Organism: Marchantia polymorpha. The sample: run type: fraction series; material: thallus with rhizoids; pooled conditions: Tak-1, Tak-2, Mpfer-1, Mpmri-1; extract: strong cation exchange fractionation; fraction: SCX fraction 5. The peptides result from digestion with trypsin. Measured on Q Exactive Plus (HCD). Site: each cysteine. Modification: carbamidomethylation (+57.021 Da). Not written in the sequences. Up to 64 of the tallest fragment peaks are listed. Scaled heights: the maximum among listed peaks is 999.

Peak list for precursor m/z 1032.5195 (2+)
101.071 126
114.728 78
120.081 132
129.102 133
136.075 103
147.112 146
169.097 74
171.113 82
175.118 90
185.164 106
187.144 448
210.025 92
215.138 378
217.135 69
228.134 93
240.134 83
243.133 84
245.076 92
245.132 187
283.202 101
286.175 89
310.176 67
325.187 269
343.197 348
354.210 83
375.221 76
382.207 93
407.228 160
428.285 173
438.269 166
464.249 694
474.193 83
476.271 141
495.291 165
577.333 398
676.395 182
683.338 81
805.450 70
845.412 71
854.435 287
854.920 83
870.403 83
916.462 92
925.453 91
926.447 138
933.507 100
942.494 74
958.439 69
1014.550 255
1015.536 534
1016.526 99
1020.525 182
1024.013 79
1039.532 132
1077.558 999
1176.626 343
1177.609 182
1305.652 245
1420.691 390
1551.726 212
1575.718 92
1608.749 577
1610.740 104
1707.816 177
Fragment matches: 147.112 is y1 +K; 310.176 is y2 +Y; 407.228 is y3 +P; 464.249 is y4 +G; 577.333 is y5 +L; 676.395 is y6 +V; 805.450 is y7 +E; 933.507 is y8 +Q; 1020.525 is y9 +S; 1077.558 is y10 +G; 1176.626 is y11 +V; 1305.652 is y12 +E; 1420.691 is y13 +D; 1551.726 is y14 +M; 1608.749 is y15 +G; 925.453 is y18^2 +AGL; 215.138 is b2 +TI; 286.175 is b3 +A; 343.197 is b4 +G; 129.102 is y1-H2O; 325.187 is b4-H2O; 438.269 is b5-H2O; 495.291 is b6-H2O; 870.403 is b9-H2O; 187.144 is a2; 1024.013 is precursor-NH3^2; 171.113 is int. GL; 228.134 is int. GLG; 245.076 is int. DE; 101.071 is imm Q; 136.075 is imm Y
Suggested sequence: TIAGLGMDEVGSQEVLGPYK
How sure: 99%
PTMs: none
Calculated monoisotopic mass: 2063.0245 Da
Precursor mass error: -0.0 ppm
Share of listed intensity explained: 64%
Bonds covered: 18 of 19
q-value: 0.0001
Neutral mass: 2063.024 Da
Residues the ladder does not order: T1-I2